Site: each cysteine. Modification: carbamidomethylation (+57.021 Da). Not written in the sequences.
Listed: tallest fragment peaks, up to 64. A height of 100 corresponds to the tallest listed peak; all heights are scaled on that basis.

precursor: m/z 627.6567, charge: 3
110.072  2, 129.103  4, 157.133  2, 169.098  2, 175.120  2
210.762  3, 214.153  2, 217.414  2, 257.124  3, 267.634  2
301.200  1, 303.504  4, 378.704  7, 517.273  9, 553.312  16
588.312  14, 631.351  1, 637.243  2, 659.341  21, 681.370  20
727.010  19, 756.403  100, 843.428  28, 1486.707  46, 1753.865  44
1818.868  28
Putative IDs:
  ARLPDQQQTSPAAASPSR, probability 90%
Modifications: none; Formula: C77H129N27O28; Mass error: -0.9 ppm; Bond coverage: 8 of 17; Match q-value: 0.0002; Source protein: SET domain-containing protein (CHLRE_01g017350v5, A0A2K3E5U1); Position in protein: 360-377; Species: Chlamydomonas reinhardtii; Measured neutral mass: 1879.948 Da
Matched peaks:
175.120: y1
517.273: y5
588.312: y6
659.341: y7
756.403: y8
378.704: y8 2+
843.428: y9
553.312: b5
681.370: b6
169.098: internal PA
257.124: internal QQ

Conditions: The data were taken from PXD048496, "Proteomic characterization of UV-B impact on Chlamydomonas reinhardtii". Sample from Chlamydomonas reinhardtii. Conditions of this sample: material: cells, membrane-enriched pellet; treatment: UV-B; time: 16 h; medium: High Salt Medium. Digestion was done with trypsin. What were the spectra measured on? Q Exactive HF.